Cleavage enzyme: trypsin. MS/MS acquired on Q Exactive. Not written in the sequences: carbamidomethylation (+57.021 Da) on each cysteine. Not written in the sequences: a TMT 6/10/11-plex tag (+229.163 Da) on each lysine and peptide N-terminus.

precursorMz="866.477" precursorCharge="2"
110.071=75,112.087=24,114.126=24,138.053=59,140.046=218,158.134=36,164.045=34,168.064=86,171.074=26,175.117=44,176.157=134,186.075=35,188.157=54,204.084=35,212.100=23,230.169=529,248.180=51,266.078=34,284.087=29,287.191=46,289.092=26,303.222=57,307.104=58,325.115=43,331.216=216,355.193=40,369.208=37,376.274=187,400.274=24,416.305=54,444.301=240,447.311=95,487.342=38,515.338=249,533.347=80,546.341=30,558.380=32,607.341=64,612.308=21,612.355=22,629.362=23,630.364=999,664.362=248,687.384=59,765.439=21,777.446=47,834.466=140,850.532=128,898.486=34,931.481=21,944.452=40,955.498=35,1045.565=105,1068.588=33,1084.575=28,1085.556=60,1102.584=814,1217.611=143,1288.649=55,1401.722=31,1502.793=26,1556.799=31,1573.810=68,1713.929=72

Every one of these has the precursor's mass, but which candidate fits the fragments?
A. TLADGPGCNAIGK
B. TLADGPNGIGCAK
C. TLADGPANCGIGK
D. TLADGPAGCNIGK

Candidate B: TLADGPNGIGCAK.

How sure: 99%
Assignments: 376.27 y1; 447.31 y2; 607.34 y3; 664.36 y4; 777.45 y5; 834.47 y6; 1045.57 y8; 1102.58 y9; 1217.61 y10; 1288.65 y11; 1401.72 y12; 331.22 b1; 444.30 b2; 515.34 b3; 630.36 b4; 687.38 b5; 898.49 b7; 955.50 b8; 1068.59 b9; 931.48 y7-NH3; 1085.56 y9-NH3; 612.36 b4-H2O; 303.22 a1; 416.31 a2; 487.34 a3; 212.10 int. PN; 230.17 tag ion